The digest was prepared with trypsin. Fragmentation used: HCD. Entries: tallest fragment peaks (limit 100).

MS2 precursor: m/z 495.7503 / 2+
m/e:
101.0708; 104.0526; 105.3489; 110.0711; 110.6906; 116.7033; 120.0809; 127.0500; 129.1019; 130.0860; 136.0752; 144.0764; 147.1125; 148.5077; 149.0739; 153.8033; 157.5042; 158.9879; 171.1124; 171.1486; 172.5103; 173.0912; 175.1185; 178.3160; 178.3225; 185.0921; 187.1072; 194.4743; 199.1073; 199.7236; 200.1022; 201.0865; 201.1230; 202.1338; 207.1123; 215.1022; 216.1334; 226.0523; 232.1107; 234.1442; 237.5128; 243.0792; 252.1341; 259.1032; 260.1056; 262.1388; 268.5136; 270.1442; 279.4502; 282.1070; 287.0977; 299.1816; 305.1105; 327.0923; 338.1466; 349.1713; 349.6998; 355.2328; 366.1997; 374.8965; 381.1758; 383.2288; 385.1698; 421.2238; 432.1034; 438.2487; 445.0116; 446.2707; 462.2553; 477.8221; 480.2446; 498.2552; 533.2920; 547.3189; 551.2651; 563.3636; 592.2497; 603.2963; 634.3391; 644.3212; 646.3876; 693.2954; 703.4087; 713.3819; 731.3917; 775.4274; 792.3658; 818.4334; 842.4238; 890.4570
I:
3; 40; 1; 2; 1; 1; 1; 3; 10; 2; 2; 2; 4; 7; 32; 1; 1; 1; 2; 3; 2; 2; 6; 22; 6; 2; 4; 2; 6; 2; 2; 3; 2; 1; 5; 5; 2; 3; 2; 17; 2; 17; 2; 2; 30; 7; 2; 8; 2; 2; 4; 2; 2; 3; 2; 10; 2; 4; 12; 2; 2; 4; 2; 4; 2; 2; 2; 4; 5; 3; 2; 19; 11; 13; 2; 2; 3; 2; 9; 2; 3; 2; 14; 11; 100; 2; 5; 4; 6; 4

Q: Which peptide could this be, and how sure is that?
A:
1. MQPTAIDSK - very high

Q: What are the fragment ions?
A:
147.1125: y1
234.1442: y2
349.1713: y3
462.2553: y4
533.2920: y5
634.3391: y6
731.3917: y7
366.1997: y7^2
260.1056: b2
129.1019: y1-18
130.0860: y1-17
216.1334: y2-18
713.3819: y7-18
842.4238: y8-17
421.2238: y8-18^2
243.0792: b2-17
232.1107: a2
171.1124: internal PT-28
173.0912: internal TA
199.1073: internal PT
252.1341: internal PTA-18
270.1442: internal PTA
383.2288: internal PTAI
498.2552: internal PTAID
101.0708: imm. Q
104.0526: imm. M

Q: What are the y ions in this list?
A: y1, y2, y3, y4, y5, y6 and y7.

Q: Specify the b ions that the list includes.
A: b2.

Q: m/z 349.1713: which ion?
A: m/z 349.1713 is due to y3, that is, the last 3 residues (DSK), charge 1+.